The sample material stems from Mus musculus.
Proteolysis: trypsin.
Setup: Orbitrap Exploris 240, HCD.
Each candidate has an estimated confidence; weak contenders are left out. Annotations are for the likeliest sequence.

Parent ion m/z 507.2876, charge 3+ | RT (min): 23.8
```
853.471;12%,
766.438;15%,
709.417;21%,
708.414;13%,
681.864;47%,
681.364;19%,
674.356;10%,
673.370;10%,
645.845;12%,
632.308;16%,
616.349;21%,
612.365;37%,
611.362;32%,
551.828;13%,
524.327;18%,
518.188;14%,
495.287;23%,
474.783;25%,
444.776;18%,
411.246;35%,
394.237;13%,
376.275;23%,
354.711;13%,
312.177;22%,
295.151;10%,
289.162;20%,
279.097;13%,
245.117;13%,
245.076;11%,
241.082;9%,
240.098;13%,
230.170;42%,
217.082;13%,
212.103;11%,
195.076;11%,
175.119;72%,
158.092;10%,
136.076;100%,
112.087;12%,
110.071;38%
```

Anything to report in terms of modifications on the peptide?
Yes, specifically a TMT 6/10/11-plex tag on the N-terminus and a TMT 6/10/11-plex tag on K5.

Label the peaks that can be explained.
y1 +R at 175.119; y2 +N at 289.162; y5²⁺ +K[+229.1629]LE at 444.776; b4 at 632.308; b5²⁺ +K[+229.1629] at 495.287; b6²⁺ +L at 551.828; b7²⁺ +E at 616.349; b8²⁺ +N at 673.370; y1-NH3 at 158.092; R-NH3 immonium at 112.087; intact tag at 230.170

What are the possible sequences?
- [+229.1629]-ASEDK[+229.1629]LENR (very strong)

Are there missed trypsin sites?
1 in total, after K5.

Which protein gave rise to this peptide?
Betaine--homocysteine S-methyltransferase 1 (Bhmt, O35490), residues 78 to 86 (other genes whose proteins hold it: 1).

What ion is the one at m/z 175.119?
m/z 175.119 corresponds to y1, i.e. the last residue (R), charge 1+.

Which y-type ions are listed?
y1, y2 and y5.